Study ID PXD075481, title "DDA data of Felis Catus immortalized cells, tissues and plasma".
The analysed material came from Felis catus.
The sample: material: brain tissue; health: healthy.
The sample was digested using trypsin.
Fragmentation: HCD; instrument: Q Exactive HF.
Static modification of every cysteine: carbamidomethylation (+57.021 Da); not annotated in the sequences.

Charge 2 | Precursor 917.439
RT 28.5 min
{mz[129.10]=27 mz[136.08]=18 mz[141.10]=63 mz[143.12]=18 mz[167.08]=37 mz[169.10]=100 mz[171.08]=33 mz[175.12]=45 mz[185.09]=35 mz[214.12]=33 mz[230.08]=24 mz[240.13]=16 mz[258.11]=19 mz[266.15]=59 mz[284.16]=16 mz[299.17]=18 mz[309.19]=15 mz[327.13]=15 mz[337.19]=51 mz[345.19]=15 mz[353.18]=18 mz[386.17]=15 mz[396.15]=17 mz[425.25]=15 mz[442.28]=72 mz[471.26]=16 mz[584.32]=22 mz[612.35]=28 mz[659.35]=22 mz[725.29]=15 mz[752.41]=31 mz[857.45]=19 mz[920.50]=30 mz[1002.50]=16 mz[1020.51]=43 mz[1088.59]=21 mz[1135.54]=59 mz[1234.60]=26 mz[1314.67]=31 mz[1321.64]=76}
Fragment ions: {"136.08": "imm Y", "175.12": "y1", "230.08": "b2", "266.15": "int PSV-H2O", "284.16": "int PSV", "327.13": "b3", "396.15": "b4-H2O", "425.25": "y4-NH3", "442.28": "y4", "857.45": "y8", "1002.50": "y9-H2O", "1020.51": "y9", "1135.54": "y10", "1234.60": "y11", "1321.64": "y12"}
Candidate: NDPSVSVDYNTAEPAVR (0.99)
PTMs: none; Calculated mass: 1832.8541 Da; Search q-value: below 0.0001; Taxon: Felis catus; Precursor neutral mass: 1832.863 Da; Order not fixed by the main ion series: N1-D2, S4-V5, N10-E13, P14-V16